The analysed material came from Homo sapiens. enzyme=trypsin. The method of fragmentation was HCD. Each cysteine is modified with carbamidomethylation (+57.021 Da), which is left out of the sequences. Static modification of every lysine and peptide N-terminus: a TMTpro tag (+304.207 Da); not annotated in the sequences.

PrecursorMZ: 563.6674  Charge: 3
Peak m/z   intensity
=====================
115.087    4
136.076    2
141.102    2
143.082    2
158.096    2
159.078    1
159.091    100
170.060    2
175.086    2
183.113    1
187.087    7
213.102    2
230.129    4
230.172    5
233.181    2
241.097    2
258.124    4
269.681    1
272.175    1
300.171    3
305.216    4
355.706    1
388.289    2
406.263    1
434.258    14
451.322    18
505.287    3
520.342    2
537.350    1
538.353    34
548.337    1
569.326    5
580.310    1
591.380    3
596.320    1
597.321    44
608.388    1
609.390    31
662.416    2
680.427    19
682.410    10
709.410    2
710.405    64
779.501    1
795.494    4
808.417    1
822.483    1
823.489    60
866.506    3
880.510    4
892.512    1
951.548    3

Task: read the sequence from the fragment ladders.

Converting the precursor at m/z 563.6674 (3+) to neutral mass gives 1687.980 Da.

y-ion series, C-terminus onward, starting at 19.018 (water plus a proton):
y1 451.322: +432.304 = K(+304.21)
y2 538.353: +87.031 = S
y3 609.390: +71.037 = A
y4 680.427: +71.037 = A
y5 866.506: +186.079 = W
The gap from the last y ion to the whole peptide (MH+) is 822.48, which corresponds to residues not identified by this step

From the N-terminus, the b series, with one proton (1.007) as its origin:
b1 434.258: +433.251 = E with the terminal +304.21
b2 597.321: +163.063 = Y
b3 710.405: +113.084 = L/I
b4 823.489: +113.084 = L/I

EYILWAASK is the matched peptide, and its calculated mass is 1687.979 Da. Caveat: nothing in these steps tells L from I.

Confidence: almost certain
Fragment ions:
115.087,AA-CO internal
136.076,imm Y
143.082,AA internal
159.078,AS internal
159.091,imm W
230.129,WA-CO internal
258.124,WA internal
269.681,y2++
272.175,LW-CO internal
300.171,LW internal
305.216,tag ion
406.263,a1
434.258,b1
451.322,y1
520.342,y2-H2O
538.353,y2
569.326,a2
591.380,y3-H2O
597.321,b2
609.390,y3
662.416,y4-H2O
680.427,y4
682.410,a3
710.405,b3
795.494,a4
823.489,b4
866.506,y5